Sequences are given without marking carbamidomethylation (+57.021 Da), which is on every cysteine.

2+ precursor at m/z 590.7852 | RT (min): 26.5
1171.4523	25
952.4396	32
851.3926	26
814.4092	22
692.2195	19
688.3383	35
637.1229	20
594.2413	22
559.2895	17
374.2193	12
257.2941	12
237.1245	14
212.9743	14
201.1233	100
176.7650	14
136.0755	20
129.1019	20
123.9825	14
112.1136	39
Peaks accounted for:
| m/z | ion |
|---|---|
| 559.2895 | y5 |
| 851.3926 | y7 |
| 952.4396 | y8 |
| 201.1233 | a2 |
| 136.0755 | imm Y |
Likeliest peptide: DITYENAQAR [confident]
Precursor error: +3.2 ppm; Matched intensity: 41%; Backbone bonds with an ion: 3 of 9; Order taken from the database: D1-I2, Y4-E5, N6-R10

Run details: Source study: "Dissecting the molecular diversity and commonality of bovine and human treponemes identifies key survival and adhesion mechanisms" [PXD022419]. Experimental condition: organism: Treponema pedis; material: cell pellet. Cleaved with trypsin. Spectra from Q Exactive.